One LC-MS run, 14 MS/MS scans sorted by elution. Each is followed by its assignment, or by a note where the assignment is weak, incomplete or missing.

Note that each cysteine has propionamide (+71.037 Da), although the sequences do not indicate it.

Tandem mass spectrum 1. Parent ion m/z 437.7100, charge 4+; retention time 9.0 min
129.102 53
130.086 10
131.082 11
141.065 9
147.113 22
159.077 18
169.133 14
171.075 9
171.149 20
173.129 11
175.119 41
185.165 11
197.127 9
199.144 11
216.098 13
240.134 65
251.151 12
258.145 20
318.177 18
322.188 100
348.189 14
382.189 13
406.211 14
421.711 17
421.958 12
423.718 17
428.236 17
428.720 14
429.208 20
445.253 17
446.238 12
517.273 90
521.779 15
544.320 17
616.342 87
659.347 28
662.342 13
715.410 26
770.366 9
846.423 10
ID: M[+15.9949]GDEEKPVGAGEEKQK (0.60)
Matched peaks: 129.102: y1-18, 130.086: y1-17, 141.065: b2-64, 147.113: y1, 258.145: y2-17, 348.189: y10(3+), 421.711: p-64(4+), 421.958: p-64(4+) iso1, 423.718: y8(2+), 521.779: y10(2+), 846.423: y8

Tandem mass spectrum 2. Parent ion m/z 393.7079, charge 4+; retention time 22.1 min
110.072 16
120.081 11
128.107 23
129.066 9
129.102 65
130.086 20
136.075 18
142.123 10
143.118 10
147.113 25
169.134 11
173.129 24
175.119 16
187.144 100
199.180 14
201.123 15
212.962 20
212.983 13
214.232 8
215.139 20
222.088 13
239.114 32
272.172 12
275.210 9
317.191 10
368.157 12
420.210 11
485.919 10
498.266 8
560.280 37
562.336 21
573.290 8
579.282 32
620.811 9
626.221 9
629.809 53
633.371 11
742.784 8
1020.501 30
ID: VTLTHEEEACLKK (0.99)
Intensity explained: 46%
Matched peaks: 110.072: imm. H, 129.102: y1-18, 130.086: y1-17, 147.113: y1, 173.129: a2, 201.123: b2, 275.210: y2, 317.191: y5(2+), 368.157: internal-THE, 420.210: y10(3+), 562.336: y4, 579.282: y9(2+), 620.811: y10-18(2+), 629.809: y10(2+), 633.371: y5, 1020.501: y8

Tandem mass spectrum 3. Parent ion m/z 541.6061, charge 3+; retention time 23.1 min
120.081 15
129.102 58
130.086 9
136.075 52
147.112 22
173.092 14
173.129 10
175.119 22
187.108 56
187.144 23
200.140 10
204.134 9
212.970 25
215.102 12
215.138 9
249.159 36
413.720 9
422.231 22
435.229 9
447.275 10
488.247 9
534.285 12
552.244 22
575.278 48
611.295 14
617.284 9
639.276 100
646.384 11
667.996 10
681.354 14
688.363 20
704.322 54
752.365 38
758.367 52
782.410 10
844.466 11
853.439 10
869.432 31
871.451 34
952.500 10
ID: LKSEGENIISSNM[+15.9949]GK (0.90)
Intensity explained: 51%
Matched peaks: 129.102: y1-18, 130.086: y1-17, 147.112: y1, 187.108: y2-17, 204.134: y2, 488.247: y5-64, 552.244: y5, 575.278: y6-64, 639.276: y6, 688.363: y7-64, 752.365: y7, 758.367: b7, 853.439: b8-18, 871.451: b8

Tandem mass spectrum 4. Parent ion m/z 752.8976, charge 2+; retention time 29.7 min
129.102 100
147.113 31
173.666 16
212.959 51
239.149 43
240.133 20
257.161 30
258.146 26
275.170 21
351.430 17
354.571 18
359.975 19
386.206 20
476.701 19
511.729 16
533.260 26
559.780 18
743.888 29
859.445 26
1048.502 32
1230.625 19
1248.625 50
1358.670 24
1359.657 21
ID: KQSLSSDIIEEQK (0.99)
Intensity explained: 75%
Matched peaks: 129.102: y1-18, 147.113: y1, 239.149: b2-18, 240.133: b2-17, 257.161: b2, 258.146: y2-17, 275.170: y2, 386.206: y3-18, 533.260: y4, 743.888: p-18(2+), 859.445: b8, 1048.502: y9, 1230.625: b11, 1248.625: y11, 1358.670: b12, 1359.657: y12-17

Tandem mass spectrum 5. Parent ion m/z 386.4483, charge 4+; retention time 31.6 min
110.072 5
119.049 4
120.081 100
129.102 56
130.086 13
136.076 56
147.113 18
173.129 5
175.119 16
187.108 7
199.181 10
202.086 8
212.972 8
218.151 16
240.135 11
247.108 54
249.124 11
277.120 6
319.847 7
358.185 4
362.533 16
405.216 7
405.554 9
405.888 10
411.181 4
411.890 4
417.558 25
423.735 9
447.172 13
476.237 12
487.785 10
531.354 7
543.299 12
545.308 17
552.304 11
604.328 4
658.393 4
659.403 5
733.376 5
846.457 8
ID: EYFEKLEKEEAK (0.99)
Intensity explained: 63%
Matched peaks: 120.081: imm. F, 129.102: y1-18, 130.086: y1-17, 136.076: imm. Y, 147.113: y1, 218.151: y2, 249.124: internal-FE-28, 277.120: internal-FE, 358.185: y6-18(2+), 405.216: internal-FEK, 417.558: y10(3+), 423.735: y7(2+), 476.237: y4, 487.785: y8(2+), 543.299: y9-18(2+), 552.304: y9(2+), 604.328: y5, 733.376: y6, 846.457: y7

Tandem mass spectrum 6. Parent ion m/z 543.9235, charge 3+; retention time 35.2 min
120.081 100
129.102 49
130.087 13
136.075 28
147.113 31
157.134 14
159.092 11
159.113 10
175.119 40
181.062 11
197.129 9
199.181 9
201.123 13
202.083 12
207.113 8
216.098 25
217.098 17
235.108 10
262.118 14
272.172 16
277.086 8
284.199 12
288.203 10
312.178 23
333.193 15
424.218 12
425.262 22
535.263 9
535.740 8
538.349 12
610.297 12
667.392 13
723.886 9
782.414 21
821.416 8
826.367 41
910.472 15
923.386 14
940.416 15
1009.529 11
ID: SQM[+15.9949]EEVQDELIHR (0.99)
Intensity explained: 25%
Matched peaks: 175.119: y1, 216.098: b2, 312.178: y2, 425.262: y3, 538.349: y4, 667.392: y5, 782.414: y6, 910.472: y7, 1009.529: y8

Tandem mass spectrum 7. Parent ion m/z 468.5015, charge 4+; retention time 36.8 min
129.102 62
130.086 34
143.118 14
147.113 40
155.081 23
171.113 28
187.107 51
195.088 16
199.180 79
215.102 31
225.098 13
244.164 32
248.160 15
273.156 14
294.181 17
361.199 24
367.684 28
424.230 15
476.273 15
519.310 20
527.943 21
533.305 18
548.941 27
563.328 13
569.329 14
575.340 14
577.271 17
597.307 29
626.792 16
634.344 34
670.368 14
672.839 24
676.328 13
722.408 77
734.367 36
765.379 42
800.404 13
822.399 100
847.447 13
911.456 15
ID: ILGSGVHSSSVLHGM[+15.9949]VFK (0.90)
Intensity explained: 39%
Matched peaks: 129.102: y1-18, 130.086: y1-17, 147.113: y1, 199.180: a2, 294.181: y2, 367.684: y6(2+), 424.230: y7(2+), 533.305: y5-64, 548.941: y16(3+), 597.307: y5, 670.368: y6-64, 672.839: y12(2+), 734.367: y6, 847.447: y7

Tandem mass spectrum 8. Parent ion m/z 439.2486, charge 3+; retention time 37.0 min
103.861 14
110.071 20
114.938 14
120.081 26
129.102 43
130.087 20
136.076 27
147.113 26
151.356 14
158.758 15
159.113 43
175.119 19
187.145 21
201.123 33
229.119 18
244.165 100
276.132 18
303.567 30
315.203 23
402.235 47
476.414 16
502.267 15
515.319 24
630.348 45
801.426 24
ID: LKM[+15.9949]PSLDISAPK (0.99)
Intensity explained: 54%
Matched peaks: 129.102: y1-18, 130.087: y1-17, 147.113: y1, 201.123: internal-SL, 229.119: internal-LD, 244.165: y2, 315.203: y3, 402.235: y4, 515.319: y5, 630.348: y6

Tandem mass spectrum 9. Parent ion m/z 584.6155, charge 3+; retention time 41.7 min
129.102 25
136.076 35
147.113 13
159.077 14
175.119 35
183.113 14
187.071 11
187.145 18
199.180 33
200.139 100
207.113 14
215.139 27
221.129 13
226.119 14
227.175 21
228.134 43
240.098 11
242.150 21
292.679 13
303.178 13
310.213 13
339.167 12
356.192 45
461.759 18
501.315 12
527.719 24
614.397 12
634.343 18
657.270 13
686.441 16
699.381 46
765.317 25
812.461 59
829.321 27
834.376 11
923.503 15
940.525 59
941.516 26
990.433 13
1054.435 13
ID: LLTLEQPQGDSM[+15.9949]M[+15.9949]TR (0.90)
Intensity explained: 22%
Matched peaks: 175.119: y1, 199.180: a2, 227.175: b2, 310.213: b3-18, 527.719: y9(2+), 657.270: y5, 765.317: y7-64, 829.321: y7, 990.433: y9-64, 1054.435: y9

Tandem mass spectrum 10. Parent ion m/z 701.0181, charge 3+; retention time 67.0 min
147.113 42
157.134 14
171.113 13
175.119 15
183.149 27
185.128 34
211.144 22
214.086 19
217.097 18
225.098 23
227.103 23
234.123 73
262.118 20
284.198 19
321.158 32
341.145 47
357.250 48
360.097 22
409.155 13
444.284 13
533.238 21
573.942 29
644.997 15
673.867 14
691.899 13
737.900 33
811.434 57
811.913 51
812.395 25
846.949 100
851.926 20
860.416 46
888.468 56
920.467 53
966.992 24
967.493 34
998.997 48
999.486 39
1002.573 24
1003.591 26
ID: NFM[+15.9949]AFQVLREEEFSPLK (0.99)
Intensity explained: 41%
Matched peaks: 147.113: y1, 234.123: a2, 262.118: b2, 357.250: y3, 409.155: b3, 444.284: y4, 673.867: y11(2+), 737.900: y12(2+), 811.434: y13(2+), 846.949: y14(2+), 888.468: y15-64(2+), 920.467: y15(2+)

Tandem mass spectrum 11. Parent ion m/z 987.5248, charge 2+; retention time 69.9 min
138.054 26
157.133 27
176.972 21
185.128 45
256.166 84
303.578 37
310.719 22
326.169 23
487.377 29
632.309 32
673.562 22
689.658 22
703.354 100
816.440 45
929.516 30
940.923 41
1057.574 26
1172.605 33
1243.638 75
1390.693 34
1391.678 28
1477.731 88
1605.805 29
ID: IAALQSFADQLIAGGHYAK (0.99)
Intensity explained: 70%
Matched peaks: 157.133: a2, 185.128: b2, 256.166: b3, 632.309: y6, 703.354: y7, 816.440: y8, 929.516: y9, 1057.574: y10, 1172.605: y11, 1243.638: y12, 1390.693: y13, 1477.731: y14, 1605.805: y15

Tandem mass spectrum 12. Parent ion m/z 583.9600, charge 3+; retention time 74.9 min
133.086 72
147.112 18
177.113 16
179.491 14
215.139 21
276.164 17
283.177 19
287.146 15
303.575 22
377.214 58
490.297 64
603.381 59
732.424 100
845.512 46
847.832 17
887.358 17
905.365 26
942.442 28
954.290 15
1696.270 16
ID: GM[+15.9949]GTNEDALIEILTTR (0.90)
Intensity explained: 62%
Matched peaks: 215.139: internal-LT, 276.164: y2, 377.214: y3, 490.297: y4, 603.381: y5, 732.424: y6, 845.512: y7, 887.358: b9-18, 905.365: b9

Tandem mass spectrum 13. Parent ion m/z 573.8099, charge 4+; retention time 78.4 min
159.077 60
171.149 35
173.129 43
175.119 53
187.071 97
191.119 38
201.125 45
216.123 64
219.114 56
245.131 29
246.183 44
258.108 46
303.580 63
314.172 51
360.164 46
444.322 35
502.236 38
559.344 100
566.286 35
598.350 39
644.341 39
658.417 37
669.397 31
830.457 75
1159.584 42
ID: GEAAFAFVVLKDDVGDVDVVVK (0.90)
Intensity explained: 61%
Matched peaks: 159.077: a2, 173.129: y3(2+), 187.071: b2, 191.119: internal-AF-28, 219.114: internal-AF, 246.183: y2, 258.108: b3, 314.172: internal-VDV, 444.322: y4, 559.344: y5, 644.341: y12(2+), 658.417: y6, 830.457: y8, 1159.584: y11

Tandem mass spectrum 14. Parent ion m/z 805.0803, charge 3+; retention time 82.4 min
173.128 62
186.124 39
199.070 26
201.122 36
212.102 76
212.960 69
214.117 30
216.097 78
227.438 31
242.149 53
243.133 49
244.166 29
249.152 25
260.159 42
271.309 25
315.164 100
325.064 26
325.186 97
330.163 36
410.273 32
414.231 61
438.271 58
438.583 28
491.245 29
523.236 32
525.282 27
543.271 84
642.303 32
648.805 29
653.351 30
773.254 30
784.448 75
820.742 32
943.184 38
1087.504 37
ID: SLNVEPDGTGLTCSLAPNILSQL (0.90)
Intensity explained: 52%
Matched peaks: 173.128: a2, 201.122: b2, 216.097: internal-GTG, 242.149: y2-18, 243.133: y2-17, 260.159: y2, 315.164: b3, 325.186: internal-PNI, 330.163: y3-17, 414.231: b4, 438.271: internal-PNIL, 543.271: b5, 784.448: y7

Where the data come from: Origin (species): Bos taurus. The study asks why Holstein dairy cows with high milk urea concentrations have lower renal clearance of urea, uric acid and creatinine. It compares renal clearance and the kidney cortex and medulla proteome of 9 high-milk-urea cows with 9 low-milk-urea cows kept on the same diet. The sample: strain: German Holstein; material: kidney cortex and medulla; medium: total mixed ration, 15% crude protein. Peptides were produced with trypsin as the protease. Which instrument? Q Exactive HF.